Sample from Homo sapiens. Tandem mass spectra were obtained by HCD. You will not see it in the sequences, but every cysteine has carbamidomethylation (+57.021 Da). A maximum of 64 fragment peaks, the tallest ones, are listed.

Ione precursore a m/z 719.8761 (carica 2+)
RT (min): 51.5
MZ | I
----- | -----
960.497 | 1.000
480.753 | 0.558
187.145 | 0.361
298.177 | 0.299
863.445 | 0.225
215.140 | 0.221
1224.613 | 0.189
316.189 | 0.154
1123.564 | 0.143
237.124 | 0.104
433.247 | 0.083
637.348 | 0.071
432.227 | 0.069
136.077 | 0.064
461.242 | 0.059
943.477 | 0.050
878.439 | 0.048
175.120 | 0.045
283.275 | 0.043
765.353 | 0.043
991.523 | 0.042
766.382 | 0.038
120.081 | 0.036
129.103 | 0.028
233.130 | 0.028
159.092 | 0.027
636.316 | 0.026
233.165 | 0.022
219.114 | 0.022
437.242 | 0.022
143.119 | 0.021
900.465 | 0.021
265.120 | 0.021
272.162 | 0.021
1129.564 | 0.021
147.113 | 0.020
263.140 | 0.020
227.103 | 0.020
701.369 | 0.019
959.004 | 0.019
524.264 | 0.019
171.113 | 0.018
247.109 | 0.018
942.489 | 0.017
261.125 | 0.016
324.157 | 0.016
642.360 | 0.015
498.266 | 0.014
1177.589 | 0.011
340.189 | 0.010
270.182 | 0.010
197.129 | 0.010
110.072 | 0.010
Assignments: immonium Y (136.077) | immonium W (159.092) | y1 (175.120) | a2 (187.145) | b2-H2O (197.129) | b2 (215.140) | int(PE) (227.103) | int(YP-CO) (233.130) | int(TY-CO) (237.124) | int(TY-H2O) (247.109) | int(YP) (261.125) | int(TY) (265.120) | b3-H2O (298.177) | b3 (316.189) | int(PPE) (324.157) | int(PEL) (340.189) | y6²⁺ (432.227) | int(PPEL) (437.242) | b4-H2O (461.242) | y7²⁺ (480.753) | y3 (524.264) | y4 (637.348) | y6 (863.445) | y7-H2O (942.489) | y7-NH3 (943.477) | y7 (960.497) | y8 (1123.564) | y9 (1224.613)
Peptide: TLTYPPELWYR 0.99
Modifications: none
Theoretical neutral mass: 1437.7293 Da
Intensity explained: 85%
Protein's organism: Homo sapiens
Observed mass: 1437.738 Da